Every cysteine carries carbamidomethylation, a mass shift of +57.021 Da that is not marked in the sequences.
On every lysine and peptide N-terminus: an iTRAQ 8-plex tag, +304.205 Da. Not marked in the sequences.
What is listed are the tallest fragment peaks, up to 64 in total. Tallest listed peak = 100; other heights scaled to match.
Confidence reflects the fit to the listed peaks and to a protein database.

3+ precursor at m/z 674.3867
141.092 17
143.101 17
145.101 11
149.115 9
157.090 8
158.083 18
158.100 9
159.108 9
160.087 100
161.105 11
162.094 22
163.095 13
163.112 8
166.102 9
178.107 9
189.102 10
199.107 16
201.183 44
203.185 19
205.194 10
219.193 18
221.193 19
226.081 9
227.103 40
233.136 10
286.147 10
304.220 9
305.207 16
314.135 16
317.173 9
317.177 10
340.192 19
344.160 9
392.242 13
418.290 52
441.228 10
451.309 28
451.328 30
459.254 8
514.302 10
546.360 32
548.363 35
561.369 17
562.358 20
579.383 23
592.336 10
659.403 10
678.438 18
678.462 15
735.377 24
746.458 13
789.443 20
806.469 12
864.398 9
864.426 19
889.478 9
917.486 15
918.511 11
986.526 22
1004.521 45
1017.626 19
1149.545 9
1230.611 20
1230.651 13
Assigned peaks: 418.290 = b1, 1004.521 = b6, 546.360 = b2, 451.309 = y1, 579.383 = y2, 986.526 = b6-H2O, 1230.611 = b8, 562.358 = y2-NH3, 789.443 = b4, 1017.626 = y6, 678.438 = y3, 305.207 = tag ion, 917.486 = b5
Possible identities: {"LQENQSPELVQK": "99%"}
Chemical formula: C74[13C]14H149N23[15N]2O28 | Calculated mass: 2020.1414 Da | Taxon: Mus musculus | Precursor neutral mass: 2020.138 Da | Order taken from the database: E3-N4, P7-E8

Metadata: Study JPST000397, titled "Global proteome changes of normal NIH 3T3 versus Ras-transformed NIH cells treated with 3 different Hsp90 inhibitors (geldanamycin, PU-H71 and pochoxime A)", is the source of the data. Sample from Mus musculus. Conditions of this sample: material: cultured fibroblast cells; time: 24 h treatment; medium: DMEM with 10% fetal bovine serum; mixed in run: normal NIH-3T3 and Ras-transformed NIH-3T3 cells treated with vehicle (DMSO), geldanamycin, PU-H71 or pochoxime A. Digestion enzyme: trypsin. Recorded on TripleTOF 5600.